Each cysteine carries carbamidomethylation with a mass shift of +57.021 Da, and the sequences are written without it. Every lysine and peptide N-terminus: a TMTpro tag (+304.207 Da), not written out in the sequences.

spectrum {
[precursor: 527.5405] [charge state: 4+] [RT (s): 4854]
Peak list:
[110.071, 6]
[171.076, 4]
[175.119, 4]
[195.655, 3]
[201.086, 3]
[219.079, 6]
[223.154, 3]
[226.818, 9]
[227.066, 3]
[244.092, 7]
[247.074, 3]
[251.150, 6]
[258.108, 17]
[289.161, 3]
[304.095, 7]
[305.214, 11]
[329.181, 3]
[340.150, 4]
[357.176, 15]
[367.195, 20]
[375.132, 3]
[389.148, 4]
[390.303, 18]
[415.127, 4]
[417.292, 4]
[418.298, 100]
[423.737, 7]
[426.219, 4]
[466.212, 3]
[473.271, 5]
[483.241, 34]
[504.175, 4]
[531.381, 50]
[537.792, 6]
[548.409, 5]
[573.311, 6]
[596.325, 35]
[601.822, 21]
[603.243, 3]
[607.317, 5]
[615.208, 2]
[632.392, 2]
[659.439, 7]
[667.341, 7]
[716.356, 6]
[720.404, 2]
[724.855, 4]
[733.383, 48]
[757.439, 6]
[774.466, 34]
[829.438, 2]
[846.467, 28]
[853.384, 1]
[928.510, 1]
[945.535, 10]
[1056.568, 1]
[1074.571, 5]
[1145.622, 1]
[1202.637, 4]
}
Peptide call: ILQDMGAEVIHLGHNR, very strong, 99%
Calculated mass: 2106.1329 Da | Precursor error: +0.0 ppm | Matched intensity: 91% | Bond coverage: 15 of 15 | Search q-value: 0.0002
Ion assignments: 175.119 is y1, 289.161 is y2, 426.219 is y3, 483.241 is y4, 596.325 is y5, 733.383 is y6, 367.195 is y6++, 846.467 is y7, 423.737 is y7++, 945.535 is y8, 473.271 is y8++, 1074.571 is y9, 537.792 is y9++, 1145.622 is y10, 573.311 is y10++, 1202.637 is y11, 601.822 is y11++, 667.341 is y12++, 724.855 is y13++, 418.298 is b1, 531.381 is b2, 659.439 is b3, 774.466 is b4, 466.212 is y4-NH3, 716.356 is y6-NH3, 829.438 is y7-NH3, 928.510 is y8-NH3, 1056.568 is y9-H2O, 757.439 is b4-NH3, 390.303 is a1, 201.086 is int(AE), 219.079 is int(DM-CO), 223.154 is int(IH-CO), 244.092 is int(QD), 247.074 is int(DM), 251.150 is int(IH), 258.108 is int(GAE), 304.095 is int(DMG), 357.176 is int(LQD), 375.132 is int(QDM), 389.148 is int(MGAE), 110.071 is immonium H, 305.214 is intact tag

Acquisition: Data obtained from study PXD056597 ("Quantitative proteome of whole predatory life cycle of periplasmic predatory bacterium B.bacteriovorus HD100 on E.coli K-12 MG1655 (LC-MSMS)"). The sample was prepared from Bdellovibrio bacteriovorus HD100. Experimental condition: strain: HD100 and K-12 MG1655; material: cell pellet; genotype: wild type; medium: Ca/HEPES buffer. The proteins had been digested by trypsin. Acquired on Orbitrap Fusion Lumos.